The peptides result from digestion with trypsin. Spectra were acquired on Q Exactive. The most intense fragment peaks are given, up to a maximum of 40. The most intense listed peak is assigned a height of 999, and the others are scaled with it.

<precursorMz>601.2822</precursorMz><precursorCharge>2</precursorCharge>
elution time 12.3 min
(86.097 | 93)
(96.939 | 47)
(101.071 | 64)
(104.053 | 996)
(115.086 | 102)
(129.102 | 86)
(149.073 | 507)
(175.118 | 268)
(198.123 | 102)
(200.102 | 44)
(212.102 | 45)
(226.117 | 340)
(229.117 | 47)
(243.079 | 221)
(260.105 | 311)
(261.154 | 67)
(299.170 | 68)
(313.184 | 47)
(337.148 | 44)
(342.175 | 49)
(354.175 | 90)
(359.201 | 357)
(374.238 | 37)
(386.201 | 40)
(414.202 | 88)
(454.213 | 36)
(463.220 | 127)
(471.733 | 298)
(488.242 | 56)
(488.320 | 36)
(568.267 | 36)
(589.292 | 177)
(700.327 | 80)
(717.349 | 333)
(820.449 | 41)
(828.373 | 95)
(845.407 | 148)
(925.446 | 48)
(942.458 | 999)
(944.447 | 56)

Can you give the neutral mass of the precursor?
Mass (neutral) 1200.550 Da, computed as (m/z − 1.00728) × 2.

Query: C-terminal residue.
Arginine (R)

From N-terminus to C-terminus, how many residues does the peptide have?
It contains 10 residues.

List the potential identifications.
MQPQQTEPSR
Conf.: 99%

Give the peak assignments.
101.071 imm Q, 104.053 imm M, 175.118 y1, 198.123 internal QP-CO, 226.117 internal QP, 243.079 b2-NH3, 260.105 b2, 342.175 y3-NH3, 354.175 internal QPQ, 359.201 y3, 414.202 y7-H2O²⁺, 463.220 y8-NH3²⁺, 471.733 y8²⁺, 488.242 y4, 589.292 y5, 700.327 y6-NH3, 717.349 y6, 828.373 y7-NH3, 845.407 y7, 942.458 y8

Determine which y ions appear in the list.
y1, y3, y4, y5, y6, y7 and y8.